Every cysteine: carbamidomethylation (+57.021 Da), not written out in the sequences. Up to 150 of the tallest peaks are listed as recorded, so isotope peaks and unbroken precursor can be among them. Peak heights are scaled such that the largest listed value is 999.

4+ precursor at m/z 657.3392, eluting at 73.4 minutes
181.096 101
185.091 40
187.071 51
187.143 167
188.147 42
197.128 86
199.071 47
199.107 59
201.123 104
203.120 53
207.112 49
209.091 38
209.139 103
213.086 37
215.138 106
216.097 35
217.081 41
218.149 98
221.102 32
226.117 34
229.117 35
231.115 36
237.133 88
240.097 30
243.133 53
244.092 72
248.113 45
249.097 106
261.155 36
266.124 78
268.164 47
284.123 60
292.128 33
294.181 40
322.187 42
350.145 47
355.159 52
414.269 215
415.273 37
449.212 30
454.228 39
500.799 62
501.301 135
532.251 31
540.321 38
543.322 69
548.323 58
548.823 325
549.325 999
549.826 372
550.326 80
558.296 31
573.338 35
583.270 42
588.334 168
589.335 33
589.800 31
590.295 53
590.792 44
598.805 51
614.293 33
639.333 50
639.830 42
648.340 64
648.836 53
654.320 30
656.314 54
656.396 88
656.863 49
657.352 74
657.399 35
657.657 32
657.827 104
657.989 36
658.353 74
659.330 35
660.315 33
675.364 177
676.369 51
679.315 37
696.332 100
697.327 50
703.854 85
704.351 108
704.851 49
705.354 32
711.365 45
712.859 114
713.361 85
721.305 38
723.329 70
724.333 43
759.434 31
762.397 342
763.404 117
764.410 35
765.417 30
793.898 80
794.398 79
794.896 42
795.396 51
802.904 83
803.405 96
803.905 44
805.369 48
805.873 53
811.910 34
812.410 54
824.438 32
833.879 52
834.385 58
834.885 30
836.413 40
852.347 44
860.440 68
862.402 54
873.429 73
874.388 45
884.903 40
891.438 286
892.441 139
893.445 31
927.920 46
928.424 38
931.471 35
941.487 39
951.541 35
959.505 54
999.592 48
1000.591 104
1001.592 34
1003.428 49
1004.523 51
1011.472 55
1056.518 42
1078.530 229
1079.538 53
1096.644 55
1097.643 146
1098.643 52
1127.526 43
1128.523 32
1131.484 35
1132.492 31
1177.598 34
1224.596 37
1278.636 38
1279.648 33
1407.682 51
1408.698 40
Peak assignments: 218.149 = y_2 +AK, 414.269 = y_4 +PV, 501.301 = y_5 +S, 588.334 = y_6 +S, 675.364 = y_7 +S, 762.397 = y_8 +S, 891.438 = y_9 +E, 1004.523 = y_10 +I, 266.124 = b_2 +QH, 598.805 = b_11++, 648.340 = b_12++ +V, 712.859 = b_13++ +E, 811.910 = b_15++ +PT, 201.123 = y_2-NH3, 873.429 = y_9-H2O, 248.113 = b_2-H2O, 249.097 = b_2-NH3, 350.145 = b_3-NH3, 449.212 = b_4-NH3, 824.438 = b_7-H2O, 589.800 = b_11-H2O++, 590.295 = b_11-NH3++, 1278.636 = b_12-NH3, 639.333 = b_12-H2O++, 1407.682 = b_13-NH3, 703.854 = b_13-H2O++, 704.351 = b_13-NH3++, 802.904 = b_15-H2O++, 268.164 = int(PVA), 284.123 = int(PDA), 355.159 = int(PDAA), 454.228 = int(PDAAV), 583.270 = int(PDAAVE), 415.273 = y_4 iso1, 589.335 = y_6 iso1, 590.792 = b_11-NH3++ iso1, 639.830 = b_12-H2O++ iso1, 648.836 = b_12++ iso1, 676.369 = y_7 iso1, 704.851 = b_13-NH3++ iso1, 705.354 = b_13-NH3++ iso2, 713.361 = b_13++ iso1, 763.404 = y_8 iso1, 764.410 = y_8 iso2, 765.417 = y_8 iso3, 803.405 = b_15-H2O++ iso1, 803.905 = b_15-H2O++ iso2, 812.410 = b_15++ iso1, 892.441 = y_9 iso1, 893.445 = y_9 iso2, 1279.648 = b_12-NH3 iso1
Suggested sequence: QHTVTFKPDAAVEPTIESSSSPVAK
Assignment confidence: 0.99
Mods: none
Elemental formula: C115H184N30O40
Calculated mass: 2625.3286 Da
Precursor error: -0.3 ppm
Cleavages seen: 12 of 24
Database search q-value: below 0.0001
Source protein: VRK serine/threonine kinase 3 (vrk3, A0A671YKY3)
Protein positions: 140-164
Precursor neutral mass: 2625.328 Da
Residues the ladder does not order: Q1-H2, T3-A11, P14-T15, P22-V23, A24-K25

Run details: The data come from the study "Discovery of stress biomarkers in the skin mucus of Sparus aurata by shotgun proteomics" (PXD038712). The biological material was derived from Sparus aurata. Sample conditions: material: skin mucus; treatment: hypoxia. Proteins were subjected to digestion with trypsin. Which instrument? Q Exactive.